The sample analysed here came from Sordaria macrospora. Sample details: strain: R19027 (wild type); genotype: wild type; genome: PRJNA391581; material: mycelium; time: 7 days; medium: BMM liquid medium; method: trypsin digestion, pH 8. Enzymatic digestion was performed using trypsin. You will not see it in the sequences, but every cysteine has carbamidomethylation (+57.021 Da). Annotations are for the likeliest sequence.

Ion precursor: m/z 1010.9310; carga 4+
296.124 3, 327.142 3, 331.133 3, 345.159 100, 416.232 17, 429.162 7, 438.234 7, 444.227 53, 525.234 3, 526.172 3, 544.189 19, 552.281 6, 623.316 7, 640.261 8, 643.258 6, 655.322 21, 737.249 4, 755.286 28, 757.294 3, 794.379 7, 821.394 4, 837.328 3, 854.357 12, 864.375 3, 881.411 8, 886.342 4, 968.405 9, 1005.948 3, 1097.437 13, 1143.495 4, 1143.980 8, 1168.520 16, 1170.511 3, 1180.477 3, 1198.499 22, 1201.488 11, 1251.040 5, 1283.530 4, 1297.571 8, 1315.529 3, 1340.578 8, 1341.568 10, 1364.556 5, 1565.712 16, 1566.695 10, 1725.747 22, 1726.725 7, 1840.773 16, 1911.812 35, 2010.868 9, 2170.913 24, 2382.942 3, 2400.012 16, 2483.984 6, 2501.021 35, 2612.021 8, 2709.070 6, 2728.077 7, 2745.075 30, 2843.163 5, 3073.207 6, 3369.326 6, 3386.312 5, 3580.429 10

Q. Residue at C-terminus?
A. That is lysine (K).

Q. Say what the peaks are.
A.
| m/z | ion |
|---|---|
| 327.14 | b3-18 |
| 345.16 | b3 |
| 416.23 | a4 |
| 429.16 | int(PSED) |
| 438.23 | y3 |
| 444.23 | b4 |
| 525.23 | int(PNPSE) |
| 544.19 | int(PSEDD) |
| 552.28 | y4 |
| 623.32 | y5 |
| 640.26 | int(PNPSED) |
| 643.26 | int(PSEDDV) |
| 655.32 | b6 |
| 794.38 | y7 |
| 821.39 | b8-18 |
| 854.36 | y16-18^2 |
| 864.38 | y8-17 |
| 881.41 | y8 |
| 1005.95 | y19^2 |
| 1168.52 | y11 |
| 1170.51 | a11 |
| 1180.48 | b11-18 |
| 1198.50 | b11 |
| 1251.04 | y23^2 |
| 1283.53 | y12 |
| 1297.57 | b12 |
| 1315.53 | y24^2 |
| 1340.58 | y13 |
| 1565.71 | y15 |
| 1725.75 | y16 |
| 1840.77 | y17 |
| 1911.81 | y18 |
| 2010.87 | y19 |
| 2170.91 | y20 |
| 2382.94 | y22-17 |
| 2400.01 | y22 |
| 2483.98 | y23-17 |
| 2501.02 | y23 |
| 2612.02 | y24-18 |
| 2843.16 | y26 |
| 3073.21 | y28 |
| 3369.33 | y31-17 |
| 3386.31 | y31 |
| 3580.43 | y33-17 |

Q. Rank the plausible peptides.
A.
1. CIAVPNPSEDDVNETNDCVADCPKGDGTESGNANYQK (0.99)

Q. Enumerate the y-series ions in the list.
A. y3, y4, y5, y7, y8, y11, y12, y13, y15, y16, y17, y18, y19, y20, y22, y23, y24, y26, y28 and y31.